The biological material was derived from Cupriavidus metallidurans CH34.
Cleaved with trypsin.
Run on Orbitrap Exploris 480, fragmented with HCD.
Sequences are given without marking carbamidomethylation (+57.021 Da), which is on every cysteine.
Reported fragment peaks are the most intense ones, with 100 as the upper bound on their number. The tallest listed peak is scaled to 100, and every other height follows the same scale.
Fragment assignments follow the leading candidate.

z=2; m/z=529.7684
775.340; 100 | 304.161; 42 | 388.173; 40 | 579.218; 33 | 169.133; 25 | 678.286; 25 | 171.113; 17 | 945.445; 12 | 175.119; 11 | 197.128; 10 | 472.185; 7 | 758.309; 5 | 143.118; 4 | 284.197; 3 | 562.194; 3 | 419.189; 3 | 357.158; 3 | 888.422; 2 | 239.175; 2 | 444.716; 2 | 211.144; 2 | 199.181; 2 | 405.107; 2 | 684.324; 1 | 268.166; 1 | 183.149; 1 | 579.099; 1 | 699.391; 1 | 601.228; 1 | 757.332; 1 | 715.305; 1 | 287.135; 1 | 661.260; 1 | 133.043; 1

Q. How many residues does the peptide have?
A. It has 9 residues.

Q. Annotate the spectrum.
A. 175.12 y1 | 304.16 y2 | 419.19 y3 | 579.22 y4 | 678.29 y5 | 775.34 y6 | 388.17 y6++ | 888.42 y7 | 444.72 y7++ | 945.45 y8 | 171.11 b2 | 284.20 b3 | 287.14 y2-NH3 | 562.19 y4-NH3 | 661.26 y5-NH3 | 757.33 y6-H2O | 758.31 y6-NH3 | 143.12 a2 | 169.13 int(PV-CO) | 183.15 int(LP-CO) | 197.13 int(PV) | 211.14 int(LP) | 268.17 int(GLP) | 357.16 int(PVC) | 405.11 int(CDE) | 472.19 int(PVCD) | 601.23 int(PVCDE) | 133.04 imm(C(cam))

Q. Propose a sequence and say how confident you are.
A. {"LGLPVCDER": 0.99}

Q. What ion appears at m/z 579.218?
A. mz=579.218; ion=y4; description=the last 4 residues (CDER), charge 1+

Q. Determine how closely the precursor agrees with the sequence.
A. The theoretical value, m/z 529.7686, yields a relative error of -0.4 ppm.

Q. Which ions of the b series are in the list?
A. b2 and b3.

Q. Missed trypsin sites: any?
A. No missed cleavages.